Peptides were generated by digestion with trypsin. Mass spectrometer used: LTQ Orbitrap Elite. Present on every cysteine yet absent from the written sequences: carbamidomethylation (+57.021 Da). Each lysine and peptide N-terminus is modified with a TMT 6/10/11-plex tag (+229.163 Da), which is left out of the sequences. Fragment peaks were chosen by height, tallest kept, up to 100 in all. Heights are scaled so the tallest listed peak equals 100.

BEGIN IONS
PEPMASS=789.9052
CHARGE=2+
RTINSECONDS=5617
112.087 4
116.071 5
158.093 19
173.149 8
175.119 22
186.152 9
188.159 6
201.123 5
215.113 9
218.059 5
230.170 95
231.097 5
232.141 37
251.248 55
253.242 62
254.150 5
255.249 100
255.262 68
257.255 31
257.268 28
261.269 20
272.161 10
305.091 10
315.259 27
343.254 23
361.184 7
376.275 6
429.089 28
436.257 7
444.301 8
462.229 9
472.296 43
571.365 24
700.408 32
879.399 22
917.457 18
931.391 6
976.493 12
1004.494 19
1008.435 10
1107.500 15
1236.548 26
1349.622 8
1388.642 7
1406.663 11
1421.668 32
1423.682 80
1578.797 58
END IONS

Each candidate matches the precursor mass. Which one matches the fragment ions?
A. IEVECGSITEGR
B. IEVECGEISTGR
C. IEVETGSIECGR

IEVECGSITEGR, listed as A. Matching b and y ions: 14 for A, 11 for B and 10 for C.

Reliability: near certain, 99%
Peak assignments:
| m/z | ion |
|---|---|
| 230.170 | whole tag |
| 1578.797 | prec |
| 472.296 | b2 |
| 232.141 | y2 |
| 700.408 | b4 |
| 315.259 | a1 |
| 1236.548 | y11 |
| 571.365 | b3 |
| 343.254 | b1 |
| 175.119 | y1 |
| 879.399 | y8 |
| 158.093 | y1-NH3 |
| 1004.494 | b7 |
| 917.457 | b6 |
| 1107.500 | y10 |
| 976.493 | a7 |
| 305.091 | int. CGS |
| 1008.435 | y9 |
| 462.229 | y4 |
| 215.113 | y2-NH3 |
| 444.301 | a2 |
| 361.184 | y3 |
| 112.087 | Imm-R-NH3 |